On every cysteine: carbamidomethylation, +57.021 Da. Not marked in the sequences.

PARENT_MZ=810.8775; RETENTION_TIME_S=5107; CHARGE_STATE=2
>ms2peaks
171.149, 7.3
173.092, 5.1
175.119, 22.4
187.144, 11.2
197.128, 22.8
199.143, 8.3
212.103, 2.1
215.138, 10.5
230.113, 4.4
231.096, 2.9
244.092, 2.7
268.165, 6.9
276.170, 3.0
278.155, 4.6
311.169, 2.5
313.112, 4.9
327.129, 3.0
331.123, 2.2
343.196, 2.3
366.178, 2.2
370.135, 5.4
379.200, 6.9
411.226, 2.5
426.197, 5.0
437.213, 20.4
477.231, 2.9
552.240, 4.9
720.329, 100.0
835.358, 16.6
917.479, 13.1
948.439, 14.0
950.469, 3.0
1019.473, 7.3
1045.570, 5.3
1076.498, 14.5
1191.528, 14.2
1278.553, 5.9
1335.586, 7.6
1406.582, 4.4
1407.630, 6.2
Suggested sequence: LTAGSN(+0.98)GALDPADFDR
Est. probability: 99%
Next best: none found
PTMs: deamidation on N6; Molecular formula: C68H105N19O27; Theoretical neutral mass: 1619.7427 Da; Precursor error: -1.4 ppm; Intensity explained: 76%; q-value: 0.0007; Organism: Ruegeria pomeroyi; Measured neutral mass: 1619.740 Da; Order taken from the database: L1-T2, P11-A12, F14-D15
Peaks accounted for: 173.09 -> int. TA | 175.12 -> y1 | 187.14 -> a2 | 197.13 -> b2-18 | 212.10 -> int. TAG-18 | 215.14 -> b2 | 230.11 -> int. TAG | 244.09 -> int. N(+0.98)GA | 268.17 -> b3-18 | 331.12 -> int. AGSN(+0.98) | 343.20 -> b4 | 437.21 -> y3 | 552.24 -> y4 | 720.33 -> y6 | 835.36 -> y7 | 948.44 -> y8 | 1019.47 -> y9 | 1076.50 -> y10 | 1191.53 -> y11 | 1278.55 -> y12 | 1335.59 -> y13

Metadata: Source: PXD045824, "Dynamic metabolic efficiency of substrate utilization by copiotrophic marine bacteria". Organisms in this study: Alteromonas macleodii and Ruegeria pomeroyi DSS-3. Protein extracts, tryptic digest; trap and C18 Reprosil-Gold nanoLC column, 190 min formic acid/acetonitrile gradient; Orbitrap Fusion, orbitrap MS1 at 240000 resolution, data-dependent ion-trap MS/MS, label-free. Sample details: strain: DSS-3; material: cells; medium: acetate. Proteins were subjected to digestion with trypsin. The data come from Orbitrap Fusion.